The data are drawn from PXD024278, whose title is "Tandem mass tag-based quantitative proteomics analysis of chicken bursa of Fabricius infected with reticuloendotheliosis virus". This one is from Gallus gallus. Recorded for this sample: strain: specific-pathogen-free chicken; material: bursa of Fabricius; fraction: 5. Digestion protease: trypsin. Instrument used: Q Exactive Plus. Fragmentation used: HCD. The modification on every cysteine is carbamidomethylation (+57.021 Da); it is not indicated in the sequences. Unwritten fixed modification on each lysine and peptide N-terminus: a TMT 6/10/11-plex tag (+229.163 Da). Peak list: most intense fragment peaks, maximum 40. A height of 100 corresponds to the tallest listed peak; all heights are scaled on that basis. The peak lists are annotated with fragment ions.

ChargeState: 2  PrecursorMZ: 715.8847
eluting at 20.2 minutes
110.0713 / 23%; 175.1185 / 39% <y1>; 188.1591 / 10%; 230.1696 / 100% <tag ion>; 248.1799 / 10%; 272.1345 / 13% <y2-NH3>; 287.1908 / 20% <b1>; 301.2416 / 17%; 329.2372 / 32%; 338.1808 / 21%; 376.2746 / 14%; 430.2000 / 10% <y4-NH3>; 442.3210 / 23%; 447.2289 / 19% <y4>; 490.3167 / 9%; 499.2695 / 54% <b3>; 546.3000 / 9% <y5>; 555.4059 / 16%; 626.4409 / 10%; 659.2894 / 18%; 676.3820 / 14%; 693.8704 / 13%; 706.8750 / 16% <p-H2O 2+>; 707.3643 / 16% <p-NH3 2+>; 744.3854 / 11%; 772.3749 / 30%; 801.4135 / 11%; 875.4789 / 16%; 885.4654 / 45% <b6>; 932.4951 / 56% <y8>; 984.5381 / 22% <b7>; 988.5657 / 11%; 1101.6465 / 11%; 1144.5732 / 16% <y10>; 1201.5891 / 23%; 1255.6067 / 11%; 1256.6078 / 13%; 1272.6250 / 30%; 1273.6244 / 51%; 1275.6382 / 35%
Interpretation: GPDCLLVGTNR, firm
Elemental formula: C57[13C]4H104N17[15N]O19S
Calculated monoisotopic mass: 1429.7550 Da
Precursor mass error: -0.1 ppm
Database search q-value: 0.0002
Species: Gallus gallus
Observed mass: 1429.755 Da